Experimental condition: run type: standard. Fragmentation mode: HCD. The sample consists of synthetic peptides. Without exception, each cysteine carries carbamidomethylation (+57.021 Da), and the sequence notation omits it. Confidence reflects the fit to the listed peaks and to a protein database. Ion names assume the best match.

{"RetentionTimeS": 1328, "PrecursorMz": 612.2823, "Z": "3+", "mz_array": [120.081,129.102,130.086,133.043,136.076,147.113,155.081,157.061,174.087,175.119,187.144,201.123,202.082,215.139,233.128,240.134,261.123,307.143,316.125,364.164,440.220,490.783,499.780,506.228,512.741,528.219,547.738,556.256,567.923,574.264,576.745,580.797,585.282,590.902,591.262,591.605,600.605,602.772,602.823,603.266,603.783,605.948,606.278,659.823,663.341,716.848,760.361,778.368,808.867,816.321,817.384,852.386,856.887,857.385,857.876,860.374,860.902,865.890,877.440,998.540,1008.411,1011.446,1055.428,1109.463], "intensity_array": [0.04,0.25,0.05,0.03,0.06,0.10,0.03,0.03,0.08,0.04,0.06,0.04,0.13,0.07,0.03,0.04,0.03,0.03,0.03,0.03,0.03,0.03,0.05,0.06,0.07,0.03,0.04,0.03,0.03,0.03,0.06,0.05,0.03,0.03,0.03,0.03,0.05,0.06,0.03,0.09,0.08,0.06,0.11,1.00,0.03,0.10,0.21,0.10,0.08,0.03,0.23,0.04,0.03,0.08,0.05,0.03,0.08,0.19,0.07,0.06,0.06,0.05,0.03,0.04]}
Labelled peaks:
y10++	659.82
y1-H2O+	129.10
y13++	817.38
y12++	760.36
b2+	202.08
parent-H2O+++	606.28
y11++	716.85
y1+	147.11
y14++	860.90
a2+	174.09
y13-NH3++	808.87
y7++	506.23
Y immonium	136.08
y7+	1011.45
y1-NH3+	130.09
y14-NH3++	852.39
C(cam) immonium	133.04
y14+++	574.26
b3+	316.13
y2+	307.14
Possible sequences:
1. NSNSNPPLPRCYQCK: 0.99
Formula: C75H119N25O25S2
Monoisotopic mass: 1833.8250 Da
Mass error: +0.0 ppm
Measured neutral mass: 1833.825 Da